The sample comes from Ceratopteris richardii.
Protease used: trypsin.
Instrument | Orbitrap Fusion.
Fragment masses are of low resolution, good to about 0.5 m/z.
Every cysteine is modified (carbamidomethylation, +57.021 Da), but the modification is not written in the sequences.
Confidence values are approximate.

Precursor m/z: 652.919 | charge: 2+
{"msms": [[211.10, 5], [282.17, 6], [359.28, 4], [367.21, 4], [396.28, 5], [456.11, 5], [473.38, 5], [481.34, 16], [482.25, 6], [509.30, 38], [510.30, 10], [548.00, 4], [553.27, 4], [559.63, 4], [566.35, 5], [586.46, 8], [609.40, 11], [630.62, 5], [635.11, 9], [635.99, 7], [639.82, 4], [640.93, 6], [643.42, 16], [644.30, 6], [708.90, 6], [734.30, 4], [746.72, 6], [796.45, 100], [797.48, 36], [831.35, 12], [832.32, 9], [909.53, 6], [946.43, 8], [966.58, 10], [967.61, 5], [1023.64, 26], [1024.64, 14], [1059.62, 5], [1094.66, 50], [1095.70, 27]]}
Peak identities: {"y3+ +LVK": 359.28, "y6+ +GAV": 586.46, "y8+ +PI": 796.45, "y9+ +L": 909.53, "y10+ +G": 966.58, "y11+ +G": 1023.64, "y12+ +A": 1094.66, "y12++": 548.00, "b2+ +PL": 211.10, "b3+ +A": 282.17, "b5+ +GG": 396.28, "b6+ +L": 509.30, "b11+": 946.43, "b12+ +L": 1059.62, "a6+": 481.34, "b6+ M+1": 510.30, "y8+ M+1": 797.48, "y10+ M+1": 967.61, "y11+ M+1": 1024.64, "y12+ M+1": 1095.70}
Possible peptides:
1. PLAGGLPIGAVLVK (99%)
Modifications: none | Molecular formula: C62H109N15O15 | Calculated monoisotopic mass: 1303.8228 Da | Intensity explained: 74% | Cleavages seen: 8 of 13 | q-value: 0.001 | Observed mass: 1303.823 Da